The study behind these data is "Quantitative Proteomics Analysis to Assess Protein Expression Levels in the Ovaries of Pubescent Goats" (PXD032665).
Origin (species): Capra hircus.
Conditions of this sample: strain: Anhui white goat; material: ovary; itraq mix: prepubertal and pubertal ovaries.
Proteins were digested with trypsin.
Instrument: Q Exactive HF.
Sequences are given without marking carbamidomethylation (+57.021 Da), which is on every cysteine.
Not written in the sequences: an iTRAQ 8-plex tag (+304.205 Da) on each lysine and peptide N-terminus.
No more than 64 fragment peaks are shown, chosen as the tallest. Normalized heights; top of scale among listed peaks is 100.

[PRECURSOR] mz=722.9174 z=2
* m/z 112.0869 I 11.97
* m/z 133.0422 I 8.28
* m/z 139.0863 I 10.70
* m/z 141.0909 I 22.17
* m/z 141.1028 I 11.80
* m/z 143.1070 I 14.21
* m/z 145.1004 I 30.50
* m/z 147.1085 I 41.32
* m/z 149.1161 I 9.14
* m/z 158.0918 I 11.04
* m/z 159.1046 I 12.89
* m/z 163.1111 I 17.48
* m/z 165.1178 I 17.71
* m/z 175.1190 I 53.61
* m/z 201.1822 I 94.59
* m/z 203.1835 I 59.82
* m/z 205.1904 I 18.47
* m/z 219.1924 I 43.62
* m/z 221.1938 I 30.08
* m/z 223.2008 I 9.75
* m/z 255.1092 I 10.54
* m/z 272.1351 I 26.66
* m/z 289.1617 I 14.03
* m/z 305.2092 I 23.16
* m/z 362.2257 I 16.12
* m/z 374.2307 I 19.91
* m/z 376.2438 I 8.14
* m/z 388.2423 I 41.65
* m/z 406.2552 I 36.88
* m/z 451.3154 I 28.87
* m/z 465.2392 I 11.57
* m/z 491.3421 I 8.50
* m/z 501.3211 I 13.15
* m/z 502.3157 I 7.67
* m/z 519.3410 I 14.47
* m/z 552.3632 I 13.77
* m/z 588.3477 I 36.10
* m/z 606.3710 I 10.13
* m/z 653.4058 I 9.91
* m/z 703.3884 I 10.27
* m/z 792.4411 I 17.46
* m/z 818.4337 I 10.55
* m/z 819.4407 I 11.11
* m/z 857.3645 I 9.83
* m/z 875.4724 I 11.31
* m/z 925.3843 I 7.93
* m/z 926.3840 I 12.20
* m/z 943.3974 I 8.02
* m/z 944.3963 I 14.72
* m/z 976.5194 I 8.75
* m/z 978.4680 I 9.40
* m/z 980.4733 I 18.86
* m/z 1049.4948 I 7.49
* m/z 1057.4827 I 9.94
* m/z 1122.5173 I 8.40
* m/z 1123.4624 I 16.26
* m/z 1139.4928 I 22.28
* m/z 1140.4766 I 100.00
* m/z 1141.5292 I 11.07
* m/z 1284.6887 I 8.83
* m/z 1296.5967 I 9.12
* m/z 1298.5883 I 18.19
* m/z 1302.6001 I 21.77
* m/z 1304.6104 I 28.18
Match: TLSDATTK (prob. 90%)
Mods: only the fixed ones; Formula: C48[13C]14H109N15[15N]2O21; Calculated mass: 1443.8394 Da; Share of listed intensity explained: 15%; Backbone bonds with an ion: 6 of 7; Neutral mass: 1443.820 Da; Residues the ladder does not order: D4-A5
Ion assignments:
305.2092: intact tag
406.2552: b1+
451.3154: y1+
491.3421: a2+
519.3410: b2+
552.3632: y2+
606.3710: b3+
653.4058: y3+
703.3884: b4-H2O+
792.4411: b5+
875.4724: b6-H2O+
976.5194: b7-H2O+